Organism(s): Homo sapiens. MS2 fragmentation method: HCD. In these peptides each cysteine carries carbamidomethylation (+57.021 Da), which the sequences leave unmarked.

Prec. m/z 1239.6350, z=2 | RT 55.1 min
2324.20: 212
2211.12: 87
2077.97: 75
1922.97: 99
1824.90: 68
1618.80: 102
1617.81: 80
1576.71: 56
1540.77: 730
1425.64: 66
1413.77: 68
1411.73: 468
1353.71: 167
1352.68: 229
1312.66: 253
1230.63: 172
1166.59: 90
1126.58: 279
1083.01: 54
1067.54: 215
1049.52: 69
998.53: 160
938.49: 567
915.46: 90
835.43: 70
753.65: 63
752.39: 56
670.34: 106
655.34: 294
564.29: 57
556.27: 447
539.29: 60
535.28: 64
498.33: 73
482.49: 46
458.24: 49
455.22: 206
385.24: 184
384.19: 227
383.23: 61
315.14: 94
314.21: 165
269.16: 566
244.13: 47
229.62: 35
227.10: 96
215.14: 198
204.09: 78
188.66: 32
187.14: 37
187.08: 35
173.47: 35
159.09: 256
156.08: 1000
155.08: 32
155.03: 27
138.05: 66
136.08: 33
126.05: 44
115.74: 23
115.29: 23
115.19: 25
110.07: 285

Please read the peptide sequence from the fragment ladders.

The neutral mass calculated from the precursor m/z 1239.6350 and charge 2+ is 2477.255 Da.

y-ion series, C-terminus onward, starting at 19.018 (water plus a proton):
y1 156.08: +137.06 = H
y2 269.16: +113.08 = L/I
y3 384.19: +115.03 = D
y4 455.22: +71.03 = A
y5 556.27: +101.05 = T
y6 655.34: +99.07 = V
y? 938.49: +283.15 = perhaps P + W (order unknown)
y? 1067.54: +129.05 = E
y? 1166.59: +99.05 = V
y? 1352.68: +186.09 = W
y? 1617.81: +265.13 = perhaps H + Q (order unknown)
What is left from the last y ion to MH+: 860.45 = a gap of unknown composition

b series, N-terminal residue first, counted from a proton (1.007):
b2 215.14: +214.13 = perhaps L/I + T (order unknown)
b3 314.21: +99.07 = V
b4 385.24: +71.03 = A
b5 498.33: +113.09 = L/I
b? 998.53: +500.20 = a gap of unknown composition
b? 1126.58: +128.05 = Q
b? 1312.66: +186.08 = W
b? 1411.73: +99.07 = V
b? 1540.77: +129.04 = E
b? 1922.97: +382.20 = a gap of unknown composition

From b 498.33, y 1617.81 and the neutral mass: 363.13 = a gap of unknown composition
From b 998.53, y 1617.81 and the neutral mass: 137.07 = H

Result: [214.13 Da]VAL[363.13 Da]HQWVE[283.15 Da]VTADLH, incomplete where a mass is shown. Mass does not tell L from I, so L stands for either.

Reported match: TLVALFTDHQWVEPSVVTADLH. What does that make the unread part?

The gap of 214.13 is TL, calculated 214.132.
The gap of 363.13 is FTD, calculated 363.143.
The gap of 283.15 is PSV, calculated 283.153.
Total: 2477.259 Da calculated, 2477.255 Da from the precursor.

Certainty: 0.99
What each peak is: 110.07 -> immonium H, 156.08 -> y1, 159.09 -> immonium W, 187.14 -> a2, 215.14 -> b2, 227.10 -> int. EP, 269.16 -> y2, 314.21 -> b3, 315.14 -> int. QW, 383.23 -> int. PSVV, 384.19 -> y3, 385.24 -> b4, 455.22 -> y4, 498.33 -> b5, 556.27 -> y5, 655.34 -> y6, 938.49 -> y9, 998.53 -> b9, 1049.52 -> y10-H2O, 1067.54 -> y10, 1126.58 -> b10, 1166.59 -> y11, 1230.63 -> precursor-H2O(2+), 1312.66 -> b11, 1352.68 -> y12, 1411.73 -> b12, 1540.77 -> b13, 1617.81 -> y14, 1618.80 -> y14 M+1, 1922.97 -> b17